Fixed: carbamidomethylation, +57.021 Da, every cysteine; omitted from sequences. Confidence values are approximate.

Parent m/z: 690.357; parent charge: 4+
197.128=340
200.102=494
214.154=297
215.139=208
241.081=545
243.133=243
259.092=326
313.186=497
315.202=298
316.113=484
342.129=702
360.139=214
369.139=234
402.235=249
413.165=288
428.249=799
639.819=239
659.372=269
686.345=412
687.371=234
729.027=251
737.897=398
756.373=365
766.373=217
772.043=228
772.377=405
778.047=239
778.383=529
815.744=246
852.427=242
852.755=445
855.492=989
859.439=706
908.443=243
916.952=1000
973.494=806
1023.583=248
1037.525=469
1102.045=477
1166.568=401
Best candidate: IAQLEEQLDNETKERQAACKQVR picked at isotope +1 - 0.90
Modified residues: only the fixed ones
Elemental formula: C113H193N37O41S
Monoisotopic mass: 2756.3875 Da
Backbone bonds with an ion: 9 of 22
Protein match: Myosin-9 (MYH9, P35579)
Protein positions: 1816-1838
Species: Homo sapiens
Observed mass: 2757.399 Da (M+1 peak)
Order taken from the database: I1-Q3, N10-E11, K13-R23
Peak annotations: 687.37: y11^2; 737.90: y12^2; 859.44: y14^2; 916.95: y15^2; 973.49: y16^2; 1037.53: y17^2; 1102.05: y18^2; 1166.57: y19^2; 778.05: y19^3; 815.74: y20^3; 313.19: b3; 908.44: y15-17^2; 778.38: y19^3+i

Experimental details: Sample species: Homo sapiens. The sample: clinical group: rheumatoid arthritis; material: CD14+ monocytes; method: LC-MS/MS Q Exactive. The digest was prepared with trypsin. Fragmentation was carried out by HCD.